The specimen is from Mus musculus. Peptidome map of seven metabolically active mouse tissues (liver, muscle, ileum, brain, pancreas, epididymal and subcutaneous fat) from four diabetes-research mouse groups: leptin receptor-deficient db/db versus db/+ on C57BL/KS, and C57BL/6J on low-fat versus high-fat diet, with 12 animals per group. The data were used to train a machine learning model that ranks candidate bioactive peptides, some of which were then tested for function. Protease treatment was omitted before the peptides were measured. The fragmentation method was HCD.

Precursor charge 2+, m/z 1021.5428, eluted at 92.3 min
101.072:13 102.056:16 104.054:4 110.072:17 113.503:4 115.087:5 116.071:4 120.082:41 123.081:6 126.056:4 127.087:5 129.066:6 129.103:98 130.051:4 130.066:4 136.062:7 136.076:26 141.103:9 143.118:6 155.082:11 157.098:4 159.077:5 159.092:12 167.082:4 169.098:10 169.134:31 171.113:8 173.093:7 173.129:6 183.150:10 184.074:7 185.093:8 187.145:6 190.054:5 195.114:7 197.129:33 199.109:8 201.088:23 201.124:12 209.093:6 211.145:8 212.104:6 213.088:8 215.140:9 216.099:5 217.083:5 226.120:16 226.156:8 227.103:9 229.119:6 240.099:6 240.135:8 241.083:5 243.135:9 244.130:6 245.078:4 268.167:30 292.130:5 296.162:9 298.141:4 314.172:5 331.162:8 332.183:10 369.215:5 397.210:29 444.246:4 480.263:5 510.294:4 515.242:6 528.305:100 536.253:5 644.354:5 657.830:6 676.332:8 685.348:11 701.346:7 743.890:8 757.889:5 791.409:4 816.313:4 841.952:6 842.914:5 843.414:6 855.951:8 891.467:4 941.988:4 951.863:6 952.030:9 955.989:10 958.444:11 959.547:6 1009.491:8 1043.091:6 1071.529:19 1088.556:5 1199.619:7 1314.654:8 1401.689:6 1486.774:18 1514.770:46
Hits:
1. [+42.0106]-MNARGLGSELKDSIPVAEL: near certain, 99%
Mods: acetylation on the N-terminus
Chemical formula: C87H148N24O30S
Calculated mass: 2041.0514 Da
Error: +9.6 ppm
Explained intensity: 35%
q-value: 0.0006
Protein's organism: Mus musculus
Order taken from the database: M1-R4, G5-L6, G7-E9, P15-V16
Fragment assignments: 528.31 -> y5 | 1514.77 -> b14 | 268.17 -> internal PVA | 397.21 -> internal PVAE | 1071.53 -> b10 | 1486.77 -> a14 | 102.06 -> immonium E | 685.35 -> b6 | 958.44 -> b9 | 955.99 -> b18++ | 332.18 -> y3 | 243.14 -> y2-H2O | 1314.65 -> b12 | 331.16 -> internal KDS | 855.95 -> b16++ | 1199.62 -> b11 | 701.35 -> b13++ | 657.83 -> b12++ | 515.24 -> b4 | 1401.69 -> b13 | 757.89 -> b14++ | 314.17 -> y3-H2O | 510.29 -> y5-H2O | 104.05 -> immonium M | 891.47 -> b17++ | 444.25 -> internal LKDS